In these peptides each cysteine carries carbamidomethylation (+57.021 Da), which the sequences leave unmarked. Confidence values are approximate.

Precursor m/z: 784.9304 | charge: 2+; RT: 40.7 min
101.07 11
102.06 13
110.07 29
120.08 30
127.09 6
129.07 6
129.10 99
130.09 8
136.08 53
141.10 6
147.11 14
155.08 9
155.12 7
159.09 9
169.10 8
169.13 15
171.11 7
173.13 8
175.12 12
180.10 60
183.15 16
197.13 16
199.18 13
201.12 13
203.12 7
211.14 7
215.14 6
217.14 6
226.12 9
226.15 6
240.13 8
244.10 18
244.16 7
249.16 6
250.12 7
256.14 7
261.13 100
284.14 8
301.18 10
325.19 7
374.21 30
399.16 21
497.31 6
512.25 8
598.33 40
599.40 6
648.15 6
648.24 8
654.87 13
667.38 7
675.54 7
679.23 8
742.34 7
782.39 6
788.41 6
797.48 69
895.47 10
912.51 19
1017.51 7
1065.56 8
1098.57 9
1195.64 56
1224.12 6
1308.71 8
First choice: IM[Oxidation]LPWDPTGKIGPK, 99%
Modified residues: oxidation on M2 | Chemical formula: C73H117N17O19S | Calculated monoisotopic mass: 1567.8432 Da | Share of listed intensity explained: 50% | Bonds covered: 7 of 13 | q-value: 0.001 | Protein: Small ribosomal subunit protein uS3 (RPS3, P23396) | Residues: 188-201 | Protein's organism: Homo sapiens | Measured neutral mass: 1567.846 Da
Labelled peaks:
147.11 y1
244.16 y2
301.18 y3
797.48 y8
912.51 y9
1195.64 y11
598.33 y11^2
1308.71 y12
654.87 y12^2
261.13 b2
374.21 b3
129.10 y1-H2O
130.09 y1-NH3
226.15 y2-H2O
197.13 b2-CH4SO
399.16 int. PWD
497.31 int. PTGKI
159.09 immonium W

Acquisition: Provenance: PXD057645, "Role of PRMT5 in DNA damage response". The origin of the sample is Homo sapiens. Digest: trypsin. Instrument: Orbitrap Exploris 240, HCD.